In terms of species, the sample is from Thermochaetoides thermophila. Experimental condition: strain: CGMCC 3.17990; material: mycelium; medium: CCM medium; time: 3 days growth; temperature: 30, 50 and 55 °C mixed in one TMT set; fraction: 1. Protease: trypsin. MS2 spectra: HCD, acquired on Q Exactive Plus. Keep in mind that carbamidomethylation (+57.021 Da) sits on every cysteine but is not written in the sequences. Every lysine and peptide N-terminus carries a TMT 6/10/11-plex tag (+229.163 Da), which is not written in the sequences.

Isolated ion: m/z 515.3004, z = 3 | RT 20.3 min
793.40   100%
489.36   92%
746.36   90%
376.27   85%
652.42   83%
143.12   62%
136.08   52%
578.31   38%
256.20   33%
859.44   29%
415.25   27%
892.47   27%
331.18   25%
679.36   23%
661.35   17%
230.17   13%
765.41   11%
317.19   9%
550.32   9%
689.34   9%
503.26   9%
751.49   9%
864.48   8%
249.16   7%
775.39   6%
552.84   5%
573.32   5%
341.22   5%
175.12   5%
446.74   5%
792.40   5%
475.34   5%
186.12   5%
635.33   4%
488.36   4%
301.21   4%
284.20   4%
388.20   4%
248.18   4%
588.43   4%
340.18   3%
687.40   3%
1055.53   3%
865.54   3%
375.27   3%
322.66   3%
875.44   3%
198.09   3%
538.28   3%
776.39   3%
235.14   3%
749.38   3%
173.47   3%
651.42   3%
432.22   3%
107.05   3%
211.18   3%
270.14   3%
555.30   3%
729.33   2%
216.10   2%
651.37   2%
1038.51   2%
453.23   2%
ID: ANYTNVYIK 0.99
Mass error: -1.2 ppm | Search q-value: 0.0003 | Taxon: Chaetomium thermophilum | Measured neutral mass: 1542.879 Da
Annotation: [(136.08, "Imm-Y"), (198.09, "int. TN-H2O"), (216.10, "int. TN"), (230.17, "cleaved tag"), (301.21, "b1"), (376.27, "y1"), (415.25, "b2"), (489.36, "y2"), (550.32, "a3"), (578.31, "b3"), (651.37, "a4"), (652.42, "y3"), (661.35, "b4-H2O"), (679.36, "b4"), (751.49, "y4"), (765.41, "a5"), (775.39, "b5-H2O"), (793.40, "b5"), (864.48, "a6"), (865.54, "y5"), (875.44, "b6-NH3"), (892.47, "b6"), (1038.51, "b7-NH3"), (1055.53, "b7")]